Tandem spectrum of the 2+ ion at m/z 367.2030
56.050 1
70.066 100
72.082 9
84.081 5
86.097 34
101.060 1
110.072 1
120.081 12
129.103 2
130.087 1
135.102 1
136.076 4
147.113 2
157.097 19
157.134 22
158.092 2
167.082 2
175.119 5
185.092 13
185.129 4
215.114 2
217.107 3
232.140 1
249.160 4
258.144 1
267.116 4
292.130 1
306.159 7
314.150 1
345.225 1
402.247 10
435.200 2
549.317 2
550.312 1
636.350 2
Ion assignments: 70.066: imm P, 86.097: imm L/I, 120.081: imm F, 157.097: a2+, 158.092: y1-NH3+, 167.082: b2-H2O+, 175.119: y1+, 185.092: b2+, 215.114: y2-NH3+, 232.140: y2+, 292.130: int(SFG), 314.150: b3-H2O+, 345.225: y3+, 402.247: y4+, 549.317: y5+, 636.350: y6+
Leading candidate: PSFGLGR (confidence 99%)
Molecular formula: C33H52N10O9 | Explained intensity: 74% | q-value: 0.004 | Organism: Helicobacter pylori

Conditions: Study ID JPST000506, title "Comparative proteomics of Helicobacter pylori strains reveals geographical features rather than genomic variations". The sample was digested using trypsin.